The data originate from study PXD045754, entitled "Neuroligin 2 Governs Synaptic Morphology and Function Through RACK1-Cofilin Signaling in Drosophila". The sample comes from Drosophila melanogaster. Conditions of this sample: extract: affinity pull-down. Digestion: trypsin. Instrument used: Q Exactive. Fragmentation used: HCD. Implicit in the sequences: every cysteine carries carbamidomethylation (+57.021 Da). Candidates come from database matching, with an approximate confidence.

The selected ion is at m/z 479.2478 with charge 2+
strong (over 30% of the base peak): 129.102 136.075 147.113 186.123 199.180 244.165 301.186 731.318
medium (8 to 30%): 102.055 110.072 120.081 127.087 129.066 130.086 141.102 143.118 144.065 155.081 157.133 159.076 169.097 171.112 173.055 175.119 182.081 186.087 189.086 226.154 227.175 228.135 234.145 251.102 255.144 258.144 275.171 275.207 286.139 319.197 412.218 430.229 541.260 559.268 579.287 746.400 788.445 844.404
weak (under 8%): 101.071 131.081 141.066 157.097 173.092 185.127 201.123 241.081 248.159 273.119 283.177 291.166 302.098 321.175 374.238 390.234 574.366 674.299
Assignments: 147.113: y(1) +K | 244.165: y(2) +P | 301.186: y(3) +G | 430.229: y(4) +E | 559.268: y(5) +E | 674.299: y(6) +D | 731.318: y(7) +G | 844.404: y(8) +I | 227.175: b(2) +LI | 129.102: y(1)-H2O | 130.086: y(1)-NH3 | 226.154: y(2)-H2O | 283.177: y(3)-H2O | 412.218: y(4)-H2O | 541.260: y(5)-H2O | 199.180: a(2) | 127.087: internal GP-CO | 143.118: internal IG-CO | 155.081: internal GP | 171.112: internal IG | 173.055: internal GD | 286.139: internal IGD | 302.098: internal GDE | 102.055: E immonium
Assignment: LIGDEEGPK [0.99]
Modifications: none
Molecular formula: C41H68N10O16
Theoretical neutral mass: 956.4815 Da
Error: -0.4 ppm
Intensity explained: 60%
Bonds covered: 8 of 8
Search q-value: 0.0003
Residues the ladder does not order: none